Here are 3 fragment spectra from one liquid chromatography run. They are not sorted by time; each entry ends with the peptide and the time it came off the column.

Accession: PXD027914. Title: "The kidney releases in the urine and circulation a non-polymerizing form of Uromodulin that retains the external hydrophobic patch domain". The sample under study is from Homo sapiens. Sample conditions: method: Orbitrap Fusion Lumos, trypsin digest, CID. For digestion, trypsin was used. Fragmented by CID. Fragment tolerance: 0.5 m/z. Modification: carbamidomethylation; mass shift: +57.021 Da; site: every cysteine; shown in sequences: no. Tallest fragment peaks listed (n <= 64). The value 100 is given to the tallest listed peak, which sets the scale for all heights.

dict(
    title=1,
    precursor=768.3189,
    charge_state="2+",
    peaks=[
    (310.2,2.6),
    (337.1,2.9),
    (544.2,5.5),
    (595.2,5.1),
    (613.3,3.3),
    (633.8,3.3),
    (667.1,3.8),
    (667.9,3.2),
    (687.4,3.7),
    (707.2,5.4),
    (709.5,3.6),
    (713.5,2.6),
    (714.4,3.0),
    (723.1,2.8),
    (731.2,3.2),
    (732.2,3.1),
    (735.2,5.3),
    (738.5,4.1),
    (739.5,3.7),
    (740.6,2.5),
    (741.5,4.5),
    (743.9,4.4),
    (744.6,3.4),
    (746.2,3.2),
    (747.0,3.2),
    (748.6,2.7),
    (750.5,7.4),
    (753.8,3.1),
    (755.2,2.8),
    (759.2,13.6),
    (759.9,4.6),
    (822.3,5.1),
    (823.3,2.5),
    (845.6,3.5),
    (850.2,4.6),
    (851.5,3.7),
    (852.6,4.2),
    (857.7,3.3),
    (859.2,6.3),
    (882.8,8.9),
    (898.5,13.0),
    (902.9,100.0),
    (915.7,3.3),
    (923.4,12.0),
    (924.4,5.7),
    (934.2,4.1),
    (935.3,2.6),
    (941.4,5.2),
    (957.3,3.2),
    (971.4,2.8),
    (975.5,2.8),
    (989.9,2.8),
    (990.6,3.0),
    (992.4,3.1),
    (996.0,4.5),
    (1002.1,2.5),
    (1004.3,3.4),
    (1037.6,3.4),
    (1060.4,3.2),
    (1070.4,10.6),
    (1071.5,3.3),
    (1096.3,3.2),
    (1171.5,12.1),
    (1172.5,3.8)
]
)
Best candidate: GSGYTFTDYAMHW - 99%
Fragment matches: 337.1 is a(4), 544.2 is y(4), 595.2 is b(6)-H2O, 613.3 is b(6), 714.4 is b(7), 759.2 is precursor-H2O(2+), 822.3 is y(6), 823.3 is y(6) iso1, 923.4 is y(7), 924.4 is y(7) iso1, 992.4 is b(9), 1070.4 is y(8), 1071.5 is y(8) iso1, 1171.5 is y(9), 1172.5 is y(9) iso1
RT: 101.9 min

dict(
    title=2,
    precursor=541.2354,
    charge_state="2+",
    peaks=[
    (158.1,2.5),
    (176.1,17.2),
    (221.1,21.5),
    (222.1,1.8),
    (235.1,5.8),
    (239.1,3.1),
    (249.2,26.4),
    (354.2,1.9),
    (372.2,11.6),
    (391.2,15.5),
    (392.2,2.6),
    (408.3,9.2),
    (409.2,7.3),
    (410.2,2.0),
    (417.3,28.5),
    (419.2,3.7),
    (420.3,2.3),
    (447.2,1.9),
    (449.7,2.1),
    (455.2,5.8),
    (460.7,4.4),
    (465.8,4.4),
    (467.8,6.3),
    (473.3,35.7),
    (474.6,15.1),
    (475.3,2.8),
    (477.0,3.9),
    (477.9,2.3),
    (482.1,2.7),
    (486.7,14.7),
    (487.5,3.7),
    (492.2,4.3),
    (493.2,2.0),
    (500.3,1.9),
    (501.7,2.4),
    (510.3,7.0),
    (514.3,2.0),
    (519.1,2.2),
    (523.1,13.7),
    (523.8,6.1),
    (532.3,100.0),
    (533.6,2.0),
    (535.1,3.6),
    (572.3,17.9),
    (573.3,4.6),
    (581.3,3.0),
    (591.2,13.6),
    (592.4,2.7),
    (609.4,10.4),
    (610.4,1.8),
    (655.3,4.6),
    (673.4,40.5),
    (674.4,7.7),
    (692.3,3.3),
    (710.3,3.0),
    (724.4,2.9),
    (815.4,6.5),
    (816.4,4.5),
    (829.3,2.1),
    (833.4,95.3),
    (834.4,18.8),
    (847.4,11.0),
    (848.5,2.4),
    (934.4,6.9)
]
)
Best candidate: FTCTVTHTD - 99%
Fragment matches: 221.1 is a(2), 235.1 is y(2), 249.2 is b(2), 354.2 is y(3)-H2O, 372.2 is y(3), 391.2 is b(3)-H2O, 392.2 is b(3)-H2O iso1, 408.3 is y(7)-H2O(2+), 409.2 is b(3), 410.2 is b(3) iso1, 417.3 is y(7)(2+), 455.2 is y(4)-H2O, 467.8 is y(8)(2+), 473.3 is y(4), 492.2 is b(4)-H2O, 510.3 is b(4), 532.3 is precursor-H2O(2+), 572.3 is y(5), 573.3 is y(5) iso1, 581.3 is a(5), 591.2 is b(5)-H2O, 592.4 is b(5)-H2O iso1, 609.4 is b(5), 610.4 is b(5) iso1, 655.3 is y(6)-H2O, 673.4 is y(6), 674.4 is y(6) iso1, 692.3 is b(6)-H2O, 710.3 is b(6), 815.4 is y(7)-H2O, 833.4 is y(7), 834.4 is y(7) iso1, 847.4 is b(7), 848.5 is b(7) iso1, 934.4 is y(8)
RT: 15.6 min

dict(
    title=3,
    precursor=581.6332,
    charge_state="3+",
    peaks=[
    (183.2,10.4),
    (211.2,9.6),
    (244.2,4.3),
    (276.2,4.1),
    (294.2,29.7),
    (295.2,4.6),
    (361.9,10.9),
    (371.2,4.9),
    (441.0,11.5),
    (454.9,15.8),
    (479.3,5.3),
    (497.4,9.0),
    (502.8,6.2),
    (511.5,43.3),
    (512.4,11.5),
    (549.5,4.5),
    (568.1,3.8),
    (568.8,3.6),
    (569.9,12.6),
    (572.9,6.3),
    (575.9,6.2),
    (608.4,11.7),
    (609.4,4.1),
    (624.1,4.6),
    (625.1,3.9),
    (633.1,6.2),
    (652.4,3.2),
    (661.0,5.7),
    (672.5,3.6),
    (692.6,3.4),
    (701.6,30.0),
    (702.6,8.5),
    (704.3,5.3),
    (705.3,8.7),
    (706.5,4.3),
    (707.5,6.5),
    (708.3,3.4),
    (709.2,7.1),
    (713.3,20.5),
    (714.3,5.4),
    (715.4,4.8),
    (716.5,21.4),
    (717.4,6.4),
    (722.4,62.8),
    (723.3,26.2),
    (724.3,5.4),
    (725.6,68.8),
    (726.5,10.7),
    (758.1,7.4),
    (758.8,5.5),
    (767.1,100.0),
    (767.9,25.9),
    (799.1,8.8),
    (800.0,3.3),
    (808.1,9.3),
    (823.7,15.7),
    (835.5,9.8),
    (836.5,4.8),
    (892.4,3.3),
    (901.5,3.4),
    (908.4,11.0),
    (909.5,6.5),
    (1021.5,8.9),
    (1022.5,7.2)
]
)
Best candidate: PIMHQDWLNGKEFK - 99%
Fragment matches: 183.2 is a(2), 211.2 is b(2), 294.2 is y(2), 361.9 is b(6)(2+) or y(6)(2+), 441.0 is b(11)(3+), 454.9 is b(7)(2+), 479.3 is b(4), 511.5 is y(8)(2+) or b(8)(2+), 608.4 is y(5), 609.4 is y(5) iso1, 633.1 is y(10)(2+), 661.0 is b(11)(2+), 701.6 is y(11)(2+), 705.3 is b(6)-NH3 or y(6)-NH3, 716.5 is b(12)-H2O(2+), 722.4 is b(6) or y(6), 725.6 is b(12)(2+), 767.1 is y(12)(2+), 799.1 is b(13)(2+), 823.7 is y(13)(2+), 835.5 is y(7), 836.5 is y(7) iso1, 908.4 is b(7), 909.5 is b(7) iso1, 1021.5 is b(8) or y(8)
RT: 87.0 min